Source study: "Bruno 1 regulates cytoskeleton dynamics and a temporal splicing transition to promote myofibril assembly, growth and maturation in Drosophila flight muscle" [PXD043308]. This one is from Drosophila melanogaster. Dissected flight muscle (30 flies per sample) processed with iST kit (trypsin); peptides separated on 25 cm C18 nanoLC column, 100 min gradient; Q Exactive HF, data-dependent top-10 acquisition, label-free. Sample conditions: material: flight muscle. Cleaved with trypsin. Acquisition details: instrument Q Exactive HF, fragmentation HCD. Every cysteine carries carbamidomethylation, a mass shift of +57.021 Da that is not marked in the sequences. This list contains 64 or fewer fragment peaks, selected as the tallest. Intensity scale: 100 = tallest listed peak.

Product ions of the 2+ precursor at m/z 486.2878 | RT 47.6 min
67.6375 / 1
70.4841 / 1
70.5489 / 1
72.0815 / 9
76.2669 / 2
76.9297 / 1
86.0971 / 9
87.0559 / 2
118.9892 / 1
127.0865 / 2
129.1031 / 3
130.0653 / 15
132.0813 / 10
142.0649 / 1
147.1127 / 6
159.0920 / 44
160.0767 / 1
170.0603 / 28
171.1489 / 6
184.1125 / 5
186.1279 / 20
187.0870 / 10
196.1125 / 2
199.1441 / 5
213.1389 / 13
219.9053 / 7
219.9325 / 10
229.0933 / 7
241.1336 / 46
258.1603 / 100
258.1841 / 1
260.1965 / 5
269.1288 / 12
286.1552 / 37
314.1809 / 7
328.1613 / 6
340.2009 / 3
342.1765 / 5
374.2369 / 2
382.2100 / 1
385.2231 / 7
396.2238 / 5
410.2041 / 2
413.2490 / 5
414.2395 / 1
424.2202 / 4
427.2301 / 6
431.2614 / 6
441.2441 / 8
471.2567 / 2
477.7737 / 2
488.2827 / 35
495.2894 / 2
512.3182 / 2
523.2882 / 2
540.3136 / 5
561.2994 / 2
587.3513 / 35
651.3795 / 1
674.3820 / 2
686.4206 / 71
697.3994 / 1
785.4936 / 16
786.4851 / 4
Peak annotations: y1 at 147.11, y2 at 260.20, y3 at 374.24, y4 at 431.26, y5 at 488.28, y6 at 587.35, y7 at 686.42, y8 at 785.49, b2 at 286.16, b3 at 385.22, y1-H2O at 129.10, y4-H2O at 413.25, y4-NH3 at 414.24, y5-NH3 at 471.26, a2 at 258.16, p-NH3++ at 477.77, int VV-CO at 171.15, int VV at 199.14, int GGN at 229.09, int VGGN at 328.16, int GGNI at 342.18, imm(V) at 72.08, imm(L/I) at 86.10, imm(N) at 87.06, imm(W) at 159.09
Assignment: WVVVGGNIK
Probability correct: 99%
Monoisotopic mass: 970.5600 Da
Precursor mass error: +1.1 ppm
Bonds covered: 8 of 8
Protein: Stretchin-Mlck, isoform R (Strn-Mlck, A1ZA73)
Location: 753-761
Measured neutral mass: 970.561 Da